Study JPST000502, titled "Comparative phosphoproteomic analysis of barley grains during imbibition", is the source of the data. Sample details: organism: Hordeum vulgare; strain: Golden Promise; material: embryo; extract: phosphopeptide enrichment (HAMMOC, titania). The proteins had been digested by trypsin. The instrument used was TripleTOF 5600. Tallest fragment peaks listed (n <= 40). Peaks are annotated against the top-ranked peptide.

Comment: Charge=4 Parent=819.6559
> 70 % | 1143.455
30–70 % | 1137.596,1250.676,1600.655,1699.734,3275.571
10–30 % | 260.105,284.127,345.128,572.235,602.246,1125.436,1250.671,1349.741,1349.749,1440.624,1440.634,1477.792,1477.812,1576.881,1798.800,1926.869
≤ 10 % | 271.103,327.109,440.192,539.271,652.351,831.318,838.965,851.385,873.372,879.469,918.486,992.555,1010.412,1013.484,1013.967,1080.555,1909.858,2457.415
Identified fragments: 271.10 y2, 602.25 y5, 831.32 y8, 1143.46 y12, 572.24 y12++, 1440.62 y15, 1600.66 y16, 1699.73 y17, 1798.80 y18, 1926.87 y19, 1013.48 y20++, 1080.56 b11, 1137.60 b12, 1250.68 b13, 1349.74 b14, 1477.79 b15, 1576.88 b16, 918.49 b18++, 1125.44 y12-H2O, 1909.86 y19-NH3, 284.13 b3-H2O, 260.11 int. VC[+57.0215]
Assignment: ATEIAIVTHGSGIVQVVC[+57.0215]PSIPSGAGGDHGHHD
Reliability: very likely, 90%
Could also be: none
Modifications: carbamidomethylation on C18
Matched intensity: 69%
Measured neutral mass: 3274.594 Da
Peptide ends: one end was not made by the enzyme